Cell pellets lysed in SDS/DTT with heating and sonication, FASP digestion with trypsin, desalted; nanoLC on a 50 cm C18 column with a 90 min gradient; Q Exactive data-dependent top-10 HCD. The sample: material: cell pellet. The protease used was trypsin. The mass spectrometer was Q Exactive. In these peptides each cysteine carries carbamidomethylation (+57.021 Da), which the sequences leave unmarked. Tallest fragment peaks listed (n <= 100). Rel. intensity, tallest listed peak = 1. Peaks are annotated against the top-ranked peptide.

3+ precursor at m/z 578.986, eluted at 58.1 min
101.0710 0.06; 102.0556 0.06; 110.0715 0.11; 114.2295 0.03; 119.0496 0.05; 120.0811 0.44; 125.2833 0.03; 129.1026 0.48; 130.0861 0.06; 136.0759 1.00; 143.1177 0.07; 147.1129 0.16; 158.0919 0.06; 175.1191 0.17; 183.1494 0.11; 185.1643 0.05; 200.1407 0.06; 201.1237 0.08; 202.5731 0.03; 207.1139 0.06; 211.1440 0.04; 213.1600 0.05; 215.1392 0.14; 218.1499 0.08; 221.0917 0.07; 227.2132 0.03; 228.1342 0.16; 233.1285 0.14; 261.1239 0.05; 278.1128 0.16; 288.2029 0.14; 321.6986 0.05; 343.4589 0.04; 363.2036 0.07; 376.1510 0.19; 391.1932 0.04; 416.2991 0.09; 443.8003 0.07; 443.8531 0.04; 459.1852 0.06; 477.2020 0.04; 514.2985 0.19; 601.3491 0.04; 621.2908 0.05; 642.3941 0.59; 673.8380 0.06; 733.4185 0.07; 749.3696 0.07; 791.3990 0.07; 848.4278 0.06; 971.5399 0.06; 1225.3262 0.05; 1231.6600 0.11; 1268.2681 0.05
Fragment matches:
ion	m/z
y(1)	147.1129
y(3)	416.2991
y(5)	642.3941
y(5)++	321.6986
y(8)	971.5399
y(10)	1231.6600
b(2)	221.0917
b(3)	278.1128
b(4)	391.1932
y(1)-H2O	129.1026
y(1)-NH3	130.0861
y(3)-NH3++	200.1407
a(4)	363.2036
int GGL	228.1342
int PYD	376.1510
Imm-E	102.0556
Imm-Y	136.0759
Best candidate: YGGLLPYDTIPELRK [confident]
Theoretical neutral mass: 1733.9352 Da | Matched intensity: 53% | Cleavages seen: 8 of 14 | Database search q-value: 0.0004 | Neutral mass: 1733.936 Da | Residues the ladder does not order: Y1-G2, P6-Y7, D8-I10, P11-E12, L13-R14